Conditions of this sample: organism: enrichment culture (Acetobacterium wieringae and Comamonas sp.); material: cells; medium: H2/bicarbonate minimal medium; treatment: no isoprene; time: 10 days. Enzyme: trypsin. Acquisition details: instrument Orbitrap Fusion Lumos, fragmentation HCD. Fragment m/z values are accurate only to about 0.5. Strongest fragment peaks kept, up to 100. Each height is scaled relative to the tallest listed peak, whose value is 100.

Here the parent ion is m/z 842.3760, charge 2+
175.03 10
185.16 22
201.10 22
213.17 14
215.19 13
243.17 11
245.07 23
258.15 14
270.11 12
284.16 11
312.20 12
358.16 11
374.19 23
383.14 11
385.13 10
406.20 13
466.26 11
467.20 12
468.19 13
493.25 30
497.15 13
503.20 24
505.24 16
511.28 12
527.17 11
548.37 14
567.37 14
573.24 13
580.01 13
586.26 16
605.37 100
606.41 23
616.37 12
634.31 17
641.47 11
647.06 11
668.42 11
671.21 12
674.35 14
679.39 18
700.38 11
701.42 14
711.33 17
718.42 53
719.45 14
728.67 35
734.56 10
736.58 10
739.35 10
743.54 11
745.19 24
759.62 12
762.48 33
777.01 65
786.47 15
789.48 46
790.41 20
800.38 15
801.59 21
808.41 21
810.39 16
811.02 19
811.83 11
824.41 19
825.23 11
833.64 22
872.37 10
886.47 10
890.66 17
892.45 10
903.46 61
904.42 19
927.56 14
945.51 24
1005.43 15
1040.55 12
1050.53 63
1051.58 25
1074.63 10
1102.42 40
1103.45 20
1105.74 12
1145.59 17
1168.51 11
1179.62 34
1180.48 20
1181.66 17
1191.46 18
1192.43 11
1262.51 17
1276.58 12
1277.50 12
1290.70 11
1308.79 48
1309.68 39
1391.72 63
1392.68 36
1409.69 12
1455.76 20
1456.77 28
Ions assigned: y1 at 175.03; y5 at 548.37; y6 at 605.37; y7 at 718.42; y8 at 789.48; y9 at 903.46; y10 at 1050.53; y11 at 1179.62; y12 at 1308.79; y13 at 1455.76; y13^2+ at 728.67; y14^2+ at 777.01; b4 at 505.24; b5 at 634.31; y2-NH3 at 215.19; y7-H2O at 700.38; y7-NH3 at 701.42; y9-NH3 at 886.47; b3-H2O at 358.16; a2 at 201.10; precursor-H2O^2+ at 833.64; y6 M+1 at 606.41; y7 M+1 at 719.45; y8 M+1 at 790.41; y9 M+1 at 904.42; y10 M+1 at 1051.58; y11 M+1 at 1180.48; y12 M+1 at 1309.68
Likeliest peptide: MPM(ox)EEFNAIGTNTGR, medium, 80%; alternatively M(ox)PMEEFNAIGTNTGR, very low, 15%
These differ only in where the modification sits.
Neutral mass: 1682.737 Da